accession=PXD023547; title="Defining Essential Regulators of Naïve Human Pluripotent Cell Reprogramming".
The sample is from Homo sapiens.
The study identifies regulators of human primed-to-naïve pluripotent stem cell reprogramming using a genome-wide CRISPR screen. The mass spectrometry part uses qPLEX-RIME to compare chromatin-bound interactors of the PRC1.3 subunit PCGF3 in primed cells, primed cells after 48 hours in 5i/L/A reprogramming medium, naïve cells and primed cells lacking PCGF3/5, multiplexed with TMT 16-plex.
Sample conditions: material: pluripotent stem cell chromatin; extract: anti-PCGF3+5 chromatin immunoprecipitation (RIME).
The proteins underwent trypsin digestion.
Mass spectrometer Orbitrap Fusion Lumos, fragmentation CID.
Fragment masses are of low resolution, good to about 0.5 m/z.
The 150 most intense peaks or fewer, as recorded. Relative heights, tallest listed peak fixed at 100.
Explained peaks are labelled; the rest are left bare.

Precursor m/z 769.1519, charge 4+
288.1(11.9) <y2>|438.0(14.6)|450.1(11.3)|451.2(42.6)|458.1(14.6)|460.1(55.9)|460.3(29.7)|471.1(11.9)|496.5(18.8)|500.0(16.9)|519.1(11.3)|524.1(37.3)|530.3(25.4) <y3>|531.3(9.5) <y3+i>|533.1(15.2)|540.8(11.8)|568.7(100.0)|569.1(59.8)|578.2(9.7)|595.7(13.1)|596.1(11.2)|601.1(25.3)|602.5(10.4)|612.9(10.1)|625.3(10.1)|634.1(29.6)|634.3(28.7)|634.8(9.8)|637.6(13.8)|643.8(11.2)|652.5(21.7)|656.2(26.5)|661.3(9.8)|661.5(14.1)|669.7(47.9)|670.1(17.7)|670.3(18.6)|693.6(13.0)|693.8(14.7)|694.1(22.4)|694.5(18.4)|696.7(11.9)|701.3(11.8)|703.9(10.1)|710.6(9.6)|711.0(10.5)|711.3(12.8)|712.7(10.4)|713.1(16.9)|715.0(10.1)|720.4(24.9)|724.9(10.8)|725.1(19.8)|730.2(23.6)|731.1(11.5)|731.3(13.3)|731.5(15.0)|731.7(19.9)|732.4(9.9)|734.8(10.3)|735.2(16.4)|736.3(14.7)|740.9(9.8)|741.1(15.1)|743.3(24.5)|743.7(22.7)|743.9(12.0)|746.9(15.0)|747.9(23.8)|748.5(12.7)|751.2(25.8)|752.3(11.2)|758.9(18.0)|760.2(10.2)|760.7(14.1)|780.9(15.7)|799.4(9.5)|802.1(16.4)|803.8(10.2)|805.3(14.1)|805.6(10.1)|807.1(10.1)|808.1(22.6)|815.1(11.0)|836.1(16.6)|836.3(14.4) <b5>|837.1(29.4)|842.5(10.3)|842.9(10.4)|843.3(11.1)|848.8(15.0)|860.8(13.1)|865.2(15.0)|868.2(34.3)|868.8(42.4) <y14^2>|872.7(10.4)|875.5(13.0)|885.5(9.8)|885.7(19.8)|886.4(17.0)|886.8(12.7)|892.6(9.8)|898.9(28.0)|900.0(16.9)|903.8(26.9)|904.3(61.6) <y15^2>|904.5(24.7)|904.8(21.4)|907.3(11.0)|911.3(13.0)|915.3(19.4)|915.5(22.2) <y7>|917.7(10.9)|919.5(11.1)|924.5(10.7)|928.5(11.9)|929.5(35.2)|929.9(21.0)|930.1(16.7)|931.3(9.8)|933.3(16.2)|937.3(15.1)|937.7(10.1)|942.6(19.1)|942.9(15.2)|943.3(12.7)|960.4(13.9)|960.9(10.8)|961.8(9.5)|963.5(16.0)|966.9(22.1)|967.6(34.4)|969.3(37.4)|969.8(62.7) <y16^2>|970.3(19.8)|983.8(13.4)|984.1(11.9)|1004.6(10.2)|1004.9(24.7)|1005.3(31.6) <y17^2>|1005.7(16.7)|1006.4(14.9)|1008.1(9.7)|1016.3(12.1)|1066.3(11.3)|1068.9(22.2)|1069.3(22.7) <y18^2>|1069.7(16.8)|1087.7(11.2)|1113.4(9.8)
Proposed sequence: [+304.2071]-SVDETTQAMAFDGIIFQGQSLK[+114.0317]IR
Match probability: 40%
Observed mass: 3072.578 Da